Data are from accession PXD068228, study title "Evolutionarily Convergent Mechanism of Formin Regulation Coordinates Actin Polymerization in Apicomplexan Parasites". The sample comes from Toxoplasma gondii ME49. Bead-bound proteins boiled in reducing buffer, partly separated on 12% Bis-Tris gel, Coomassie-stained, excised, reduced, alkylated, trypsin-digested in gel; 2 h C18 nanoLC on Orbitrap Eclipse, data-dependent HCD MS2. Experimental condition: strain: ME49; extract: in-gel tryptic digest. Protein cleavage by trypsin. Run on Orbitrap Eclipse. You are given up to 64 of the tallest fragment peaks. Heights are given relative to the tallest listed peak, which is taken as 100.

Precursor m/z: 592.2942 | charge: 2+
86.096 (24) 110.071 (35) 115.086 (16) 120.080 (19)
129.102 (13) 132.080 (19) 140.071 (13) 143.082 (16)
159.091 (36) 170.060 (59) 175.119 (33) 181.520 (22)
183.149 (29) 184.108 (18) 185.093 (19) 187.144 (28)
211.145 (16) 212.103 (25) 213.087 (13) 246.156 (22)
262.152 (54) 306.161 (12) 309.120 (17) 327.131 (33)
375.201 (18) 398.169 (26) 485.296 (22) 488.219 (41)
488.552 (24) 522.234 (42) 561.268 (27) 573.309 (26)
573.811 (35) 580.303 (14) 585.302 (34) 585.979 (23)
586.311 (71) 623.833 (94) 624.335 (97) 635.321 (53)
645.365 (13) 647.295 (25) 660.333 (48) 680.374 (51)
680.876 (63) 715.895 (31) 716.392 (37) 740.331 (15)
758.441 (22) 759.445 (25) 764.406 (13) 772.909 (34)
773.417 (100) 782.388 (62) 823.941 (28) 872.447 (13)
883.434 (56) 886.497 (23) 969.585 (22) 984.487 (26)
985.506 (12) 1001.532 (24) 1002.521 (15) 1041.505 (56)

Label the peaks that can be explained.
175.119 [y1 +R]; 306.161 [y2 +M]; 522.234 [y4 +SE]; 635.321 [y5 +L]; 782.388 [y6 +F]; 883.434 [y7 +T]; 984.487 [y8 +T]; 1041.505 [y9 +G]; 143.082 [b2 +AA]; 115.086 [a2]; 86.096 [imm. L/I]; 120.080 [imm. F]

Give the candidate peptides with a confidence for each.
AAGTTFLSEMR (near certain)
Likely also present: WGARPTEVGSEGHDLLVADEAR (4+), giving 246.156 [y2]; 375.201 [y3]; 561.268 [y5]; 660.333 [y6]; 773.417 [y7]; 886.497 [y8]; 1001.532 [y9]